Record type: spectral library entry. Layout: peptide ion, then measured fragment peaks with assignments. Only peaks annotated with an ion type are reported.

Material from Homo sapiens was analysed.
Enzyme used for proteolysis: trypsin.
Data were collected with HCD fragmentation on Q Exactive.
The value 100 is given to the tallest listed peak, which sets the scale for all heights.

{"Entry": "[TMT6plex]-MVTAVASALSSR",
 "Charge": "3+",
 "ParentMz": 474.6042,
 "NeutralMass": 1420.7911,
 "ms2": [[141.066,2,"int(AS-H2O)"],[143.118,1,"int(AV-CO)"],[157.133,6,"int(AL-CO)"],[158.092,8,"y1-NH3+"],[159.076,8,"int(AS)"],[171.113,1,"int(AV)"],[175.071,2,"int(SS)"],[175.119,19,"y1+"],[185.129,2,"int(AL)"],[212.103,8,"int(ASA-H2O)"],[230.113,2,"int(ASA)"],[230.170,27,"intact tag"],[245.124,8,"y2-NH3+"],[262.151,8,"y2+"],[272.161,13,"int(VTA)"],[331.172,3,"y3-H2O+"],[332.156,11,"y3-NH3+"],[333.216,12,"a1+"],[349.183,25,"y3+"],[361.210,29,"b1+"],[432.285,6,"a2+"],[444.257,2,"y4-H2O+"],[445.238,2,"y4-NH3+"],[460.279,27,"b2+"],[462.267,38,"y4+"],[533.302,28,"y5+"],[543.317,31,"b3-H2O+"],[561.326,60,"b3+"],[602.328,5,"y6-H2O+"],[604.368,18,"a4+"],[614.354,24,"b4-H2O+"],[620.336,39,"y6+"],[632.364,100,"b4+"],[673.363,7,"y7-H2O+"],[691.374,34,"y7+"],[731.432,34,"b5+"],[790.441,3,"y8+"],[802.473,5,"b6+"],[871.488,6,"b7-H2O+"]]}
Confidence: near certain, 99%

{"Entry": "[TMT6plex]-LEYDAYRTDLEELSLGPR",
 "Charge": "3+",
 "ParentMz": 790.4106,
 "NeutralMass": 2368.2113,
 "ms2": [[136.076,42,"Imm-Y"],[155.082,10,"int(GP)"],[158.092,9,"y1-NH3+"],[173.129,3,"int(LS-CO)"],[175.119,20,"y1+"],[187.071,11,"int(DA)"],[201.123,7,"int(LS)"],[207.113,7,"int(AY-CO)"],[230.170,93,"intact tag"],[235.108,3,"int(AY)"],[241.082,8,"int(EE-H2O)"],[243.133,6,"int(LE)"],[255.145,32,"y2-NH3+"],[259.092,10,"int(EE)"],[272.172,8,"y2+"],[312.167,41,"y3-NH3+"],[315.259,17,"a1+"],[329.194,16,"y3+"],[343.254,27,"b1+"],[425.249,7,"y4-NH3+"],[442.277,6,"y4+"],[444.302,10,"a2+"],[472.297,28,"b2+"],[529.309,12,"y5+"],[570.798,9,"b7++"],[635.360,10,"b3+"],[642.394,34,"y6+"],[678.836,45,"b9++"],[750.388,100,"b4+"],[771.438,24,"y7+"],[784.742,4,"precursor-NH3+++"],[793.431,3,"a5+"],[799.898,13,"b11++"],[810.422,56,"y14++"],[821.425,37,"b5+"],[864.419,31,"b12++"],[900.481,19,"y8+"],[920.964,8,"b13++"],[949.464,3,"y16++"],[955.473,12,"b14-H2O++"],[964.474,9,"b14++"],[984.482,14,"b6+"],[1013.563,56,"y9+"],[1013.991,6,"y17++"],[1049.536,6,"b16++"],[1128.592,17,"y10+"],[1229.642,27,"y11+"],[1339.633,6,"b9-NH3+"],[1368.708,11,"y12-NH3+"]]}
Confidence: near certain, 99%

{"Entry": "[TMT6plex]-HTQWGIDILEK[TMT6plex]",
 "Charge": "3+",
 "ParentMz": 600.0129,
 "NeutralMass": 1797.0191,
 "ms2": [[143.118,8,"int(GI-CO)"],[159.092,47,"Imm-W"],[171.113,4,"int(GI)"],[184.118,2,"b1++"],[201.124,17,"int(ID-CO)"],[215.139,6,"int(LE-CO)"],[225.637,5,"b2-H2O++"],[229.118,9,"int(ID)"],[230.170,69,"intact tag"],[243.134,2,"int(LE)"],[244.108,8,"int(WG)"],[286.140,6,"int(GID)"],[289.666,9,"b3-H2O++"],[298.671,12,"b3++"],[339.233,8,"a1+"],[367.229,33,"b1+"],[376.276,77,"y1+"],[391.711,11,"b4++"],[411.215,2,"b5-H2O++"],[411.708,13,"b5-NH3++"],[420.222,100,"b5++"],[440.284,2,"a2+"],[450.267,10,"b2-H2O+"],[468.277,23,"b2+"],[472.220,11,"int(WGID)"],[476.765,6,"b6++"],[487.309,10,"y2-H2O+"],[505.319,96,"y2+"],[525.274,4,"b7-H2O++"],[525.766,4,"b7-NH3++"],[534.276,24,"b7++"],[568.340,10,"a3+"],[578.323,16,"b3-H2O+"],[596.336,62,"b3+"],[618.403,70,"y3+"],[731.488,14,"y4+"],[754.419,6,"a4+"],[782.414,9,"b4+"],[822.417,5,"b5-NH3+"],[839.437,36,"b5+"],[846.514,24,"y5+"],[924.526,2,"a6+"],[952.520,2,"b6+"],[959.596,2,"y6+"],[1016.615,3,"y7+"],[1067.549,25,"b7+"]]}
Confidence: near certain, 99%

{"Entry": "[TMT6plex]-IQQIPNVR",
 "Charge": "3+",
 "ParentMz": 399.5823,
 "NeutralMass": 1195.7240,
 "ms2": [[158.092,3,"y1-NH3+"],[175.119,23,"y1+"],[184.107,2,"int(PN-CO)"],[186.123,8,"int(NV-CO)"],[212.103,24,"int(PN)"],[214.119,2,"int(NV)"],[230.170,50,"intact tag"],[243.145,3,"y4++"],[257.160,3,"y2-NH3+"],[274.187,9,"y2+"],[311.171,6,"int(PNV)"],[315.259,16,"a1+"],[343.254,50,"b1+"],[371.204,7,"y3-NH3+"],[388.230,9,"y3+"],[443.318,8,"a2+"],[468.256,12,"y4-NH3+"],[471.313,76,"b2+"],[485.283,100,"y4+"],[571.375,16,"a3+"],[582.346,2,"b3-NH3+"],[598.368,3,"y5+"],[599.371,41,"b3+"]]}
Confidence: near certain, 99%

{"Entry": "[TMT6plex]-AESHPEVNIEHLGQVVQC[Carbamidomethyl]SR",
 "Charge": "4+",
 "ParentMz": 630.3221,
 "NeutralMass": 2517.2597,
 "ms2": [[158.092,5,"y1-NH3+"],[175.119,15,"y1+"],[186.087,8,"int(GQ)"],[199.108,27,"int(PE-CO)"],[200.139,7,"int(NI-CO)"],[214.119,9,"int(VN)"],[223.155,8,"int(HL-CO)"],[225.098,3,"int(SH)"],[227.103,35,"int(PE)"],[228.134,11,"int(NI)"],[230.170,49,"intact tag"],[245.124,4,"y2-NH3+"],[251.150,10,"int(HL)"],[262.151,6,"y2+"],[267.109,9,"y4-NH3++"],[273.213,6,"a1+"],[285.155,8,"int(GQV)"],[299.172,6,"int(LGQ)"],[301.208,13,"b1+"],[326.171,15,"int(PEV)"],[327.673,17,"b4++"],[343.161,5,"int(EVN)"],[380.192,6,"int(IEH)"],[402.254,12,"a2+"],[405.154,11,"y3-NH3+"],[422.180,15,"y3+"],[430.249,50,"b2+"],[440.214,24,"int(PEVN)"],[440.721,50,"b6++"],[489.287,15,"a3+"],[490.256,32,"b7++"],[491.583,18,"b11+++"],[494.236,3,"int(NIEH)"],[499.272,17,"b3-H2O+"],[517.282,67,"b3+"],[533.212,8,"y4-NH3+"],[538.273,5,"b8-H2O++"],[547.277,88,"b8++"],[550.239,24,"y4+"],[553.298,9,"int(PEVNI)"],[590.973,5,"b14+++"],[603.819,32,"b9++"],[626.345,44,"a4+"],[636.330,11,"b4-H2O+"],[649.308,47,"y5+"],[654.341,78,"b4+"],[659.826,5,"b10-NH3++"],[668.340,34,"b10++"],[682.340,8,"int(PEVNIE)"],[736.869,5,"b11++"],[737.370,5,"b11++ isotope"],[748.376,27,"y6+"],[859.416,7,"y7-NH3+"],[876.435,14,"y7+"],[880.440,5,"b6+"],[916.432,10,"y8-NH3+"],[933.457,100,"y8+"],[1046.541,38,"y9+"],[1183.604,15,"y10+"],[1312.643,9,"y11+"],[1335.678,5,"b10+"]]}
Confidence: near certain, 99%